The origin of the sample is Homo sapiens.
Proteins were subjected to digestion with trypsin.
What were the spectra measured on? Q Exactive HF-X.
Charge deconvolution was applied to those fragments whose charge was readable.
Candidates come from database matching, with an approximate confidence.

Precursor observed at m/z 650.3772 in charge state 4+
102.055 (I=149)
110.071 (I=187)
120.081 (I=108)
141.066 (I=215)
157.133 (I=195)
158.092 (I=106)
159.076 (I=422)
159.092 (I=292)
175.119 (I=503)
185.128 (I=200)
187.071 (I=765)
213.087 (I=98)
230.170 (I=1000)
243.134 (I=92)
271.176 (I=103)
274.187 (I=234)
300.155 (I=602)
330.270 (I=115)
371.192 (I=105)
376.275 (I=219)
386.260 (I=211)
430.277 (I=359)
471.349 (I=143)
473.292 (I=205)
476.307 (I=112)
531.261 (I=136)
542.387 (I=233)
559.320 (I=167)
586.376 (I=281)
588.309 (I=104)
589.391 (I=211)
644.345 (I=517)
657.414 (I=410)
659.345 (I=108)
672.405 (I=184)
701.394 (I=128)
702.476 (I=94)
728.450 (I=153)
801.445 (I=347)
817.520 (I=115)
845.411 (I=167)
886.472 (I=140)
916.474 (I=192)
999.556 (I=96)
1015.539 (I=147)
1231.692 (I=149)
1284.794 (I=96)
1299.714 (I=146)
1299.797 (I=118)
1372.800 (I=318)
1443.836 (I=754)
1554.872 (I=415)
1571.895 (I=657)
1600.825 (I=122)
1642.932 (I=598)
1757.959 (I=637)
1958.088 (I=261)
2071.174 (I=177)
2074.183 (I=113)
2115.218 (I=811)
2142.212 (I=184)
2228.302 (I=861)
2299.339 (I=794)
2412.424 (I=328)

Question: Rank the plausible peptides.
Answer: GELALK(tmt)DAQAK(tmt)VDELEAALR [confident]

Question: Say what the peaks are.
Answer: y1 at 175.12, y4 at 430.28, y5 at 559.32, y6 at 672.41, y7 at 801.45, y8 at 916.47, y9 at 1015.54, y10 at 1372.80, y11 at 1443.84, y12 at 1571.90, y13 at 1642.93, y14 at 1757.96, y15 at 2115.22, y16 at 2228.30, y17 at 2299.34, y18 at 2412.42, b2 at 187.07, b3 at 300.16, b4 at 371.19, y1-17 at 158.09, y2-17 at 271.18, y12-17 at 1554.87, a2 at 159.08, internal-LA-28 at 157.13, internal-LA at 185.13, internal-EL at 243.13, internal-LK(tmt) at 471.35, internal-K(tmt)D at 473.29, internal-ALK(tmt) at 542.39, internal-LK(tmt)D at 586.38, internal-ALK(tmt)D at 657.41, imm E at 102.06, whole tag at 230.17